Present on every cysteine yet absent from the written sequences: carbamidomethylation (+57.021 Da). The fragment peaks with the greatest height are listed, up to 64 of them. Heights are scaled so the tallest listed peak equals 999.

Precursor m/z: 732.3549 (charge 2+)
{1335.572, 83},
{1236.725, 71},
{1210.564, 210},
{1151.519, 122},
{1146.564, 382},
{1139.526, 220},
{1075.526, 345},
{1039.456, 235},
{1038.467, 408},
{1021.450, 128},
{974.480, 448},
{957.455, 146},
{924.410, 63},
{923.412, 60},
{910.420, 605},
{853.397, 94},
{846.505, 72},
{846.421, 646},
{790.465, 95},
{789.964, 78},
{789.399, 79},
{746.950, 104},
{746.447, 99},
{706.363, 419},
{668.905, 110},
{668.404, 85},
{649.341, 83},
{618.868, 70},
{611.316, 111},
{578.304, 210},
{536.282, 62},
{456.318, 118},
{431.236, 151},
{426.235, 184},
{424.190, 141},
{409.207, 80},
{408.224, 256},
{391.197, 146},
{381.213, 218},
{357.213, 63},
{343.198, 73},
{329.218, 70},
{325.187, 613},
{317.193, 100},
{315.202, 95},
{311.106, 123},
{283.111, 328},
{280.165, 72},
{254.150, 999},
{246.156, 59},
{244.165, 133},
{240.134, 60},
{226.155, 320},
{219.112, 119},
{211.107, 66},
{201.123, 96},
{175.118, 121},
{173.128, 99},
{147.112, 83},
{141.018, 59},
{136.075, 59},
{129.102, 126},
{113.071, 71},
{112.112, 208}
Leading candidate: [Delta:H(2)C(2)]-INATQGM[Oxidation]GAFNAAR
Match confidence: good, 90%
Other possibilities: none found
Modified residues: an acetaldehyde adduct on the N-terminus and oxidation on M7
Mass error: -2.4 ppm
Explained intensity: 63%
Precursor neutral mass: 1462.695 Da
Peaks accounted for: 112.112: a1; 175.118: y1; 219.112: int(AF); 226.155: a2; 246.156: y2; 254.150: b2; 317.193: y3; 325.187: b3; 408.224: b4-H2O; 409.207: b4-NH3; 426.235: b4; 431.236: y4; 536.282: b5-H2O; 578.304: y5; 611.316: b6; 649.341: y6; 706.363: y7; 789.399: y8-CH4SO; 846.421: y9-CH4SO; 853.397: y8; 910.420: y9; 974.480: y10-CH4SO; 1021.450: y10-NH3; 1075.526: y11-CH4SO; 1139.526: y11; 1146.564: y12-CH4SO; 1210.564: y12

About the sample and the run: The sample originates from Prevotella intermedia ATCC 25611 = DSM 20706. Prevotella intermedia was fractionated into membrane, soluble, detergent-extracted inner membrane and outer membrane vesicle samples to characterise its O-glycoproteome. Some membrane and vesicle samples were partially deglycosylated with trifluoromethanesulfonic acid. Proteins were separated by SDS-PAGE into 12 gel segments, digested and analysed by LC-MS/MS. Sample conditions: strain: ATCC 25611. Peptides were produced with trypsin as the protease. Instrument for these spectra: Orbitrap Fusion Lumos.